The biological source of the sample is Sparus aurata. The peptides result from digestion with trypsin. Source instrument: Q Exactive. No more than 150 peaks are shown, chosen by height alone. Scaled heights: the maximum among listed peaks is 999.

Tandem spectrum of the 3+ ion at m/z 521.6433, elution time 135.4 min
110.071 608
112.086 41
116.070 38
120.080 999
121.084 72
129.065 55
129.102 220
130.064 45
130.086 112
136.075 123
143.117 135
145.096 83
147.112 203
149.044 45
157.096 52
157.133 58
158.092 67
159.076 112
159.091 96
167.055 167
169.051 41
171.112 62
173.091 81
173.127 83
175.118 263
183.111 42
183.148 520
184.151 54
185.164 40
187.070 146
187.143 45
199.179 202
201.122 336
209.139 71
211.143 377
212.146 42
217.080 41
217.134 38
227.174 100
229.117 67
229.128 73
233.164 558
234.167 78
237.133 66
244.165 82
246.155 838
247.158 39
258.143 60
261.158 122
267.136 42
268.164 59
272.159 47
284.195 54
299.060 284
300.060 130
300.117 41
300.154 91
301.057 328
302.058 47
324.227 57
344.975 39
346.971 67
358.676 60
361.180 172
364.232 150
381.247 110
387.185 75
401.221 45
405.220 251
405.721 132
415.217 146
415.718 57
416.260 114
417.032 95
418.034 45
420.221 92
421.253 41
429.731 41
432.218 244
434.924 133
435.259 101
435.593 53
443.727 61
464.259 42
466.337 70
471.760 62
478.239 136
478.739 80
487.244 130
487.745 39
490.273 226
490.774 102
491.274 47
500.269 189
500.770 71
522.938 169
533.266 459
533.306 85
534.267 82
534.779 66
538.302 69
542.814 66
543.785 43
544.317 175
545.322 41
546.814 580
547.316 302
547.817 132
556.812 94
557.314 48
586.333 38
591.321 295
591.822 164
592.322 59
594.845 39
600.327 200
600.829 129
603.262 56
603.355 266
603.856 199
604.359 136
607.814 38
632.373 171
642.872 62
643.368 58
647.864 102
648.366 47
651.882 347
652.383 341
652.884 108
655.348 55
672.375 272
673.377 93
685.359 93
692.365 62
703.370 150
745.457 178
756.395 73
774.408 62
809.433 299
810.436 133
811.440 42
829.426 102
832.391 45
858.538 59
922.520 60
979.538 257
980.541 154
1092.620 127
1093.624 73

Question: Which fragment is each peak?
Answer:
  175.12 y1 +R
  246.16 y2 +A
  416.26 y4 +GL
  544.32 y5 +Q
  672.38 y6 +Q
  809.43 y7 +H
  405.22 y7++
  922.52 y8 +L
  979.54 y9 +G
  490.27 y9++
  1092.62 y10 +L
  546.81 y10++
  603.36 y11++ +L
  651.88 y12++ +P
  434.92 y12+++
  261.16 b2 +IF
  158.09 y1-NH3
  229.13 y2-NH3
  655.35 y6-NH3
  538.30 y10-NH3++
  594.85 y11-NH3++
  233.16 a2
  143.12 internal LG-CO
  171.11 internal LG
  183.15 internal PL-CO
  211.14 internal PL
  284.20 internal LLG
  324.23 internal PLL
  381.25 internal PLLG
  421.25 internal LGLH
  110.07 imm H
  112.09 imm R-NH3
  120.08 imm F
  121.08 imm F M+1
  184.15 internal PL-CO M+1
  212.15 internal PL M+1
  234.17 a2 M+1
  247.16 y2 M+1
  405.72 y7++ M+1
  435.26 y12+++ M+1
  435.59 y12+++ M+2
  490.77 y9++ M+1
  491.27 y9++ M+2
  545.32 y5 M+1
  547.32 y10++ M+1
  547.82 y10++ M+2
  603.86 y11++ M+1
  604.36 y11++ M+2
  652.38 y12++ M+1
  652.88 y12++ M+2
  673.38 y6 M+1
  810.44 y7 M+1
  811.44 y7 M+2
  980.54 y9 M+1
  1093.62 y10 M+1

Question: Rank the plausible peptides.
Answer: IFPLLGLHQQGLAR, probability 99%
Likely co-fragmented peptide: ILHVDNHIGISIAGLTADAR (4+), giving b2 227.17, y3 361.18, b3 364.23, y4 432.22, y5 533.27, b6 692.37, y7 703.37, y8 774.41, b7 829.43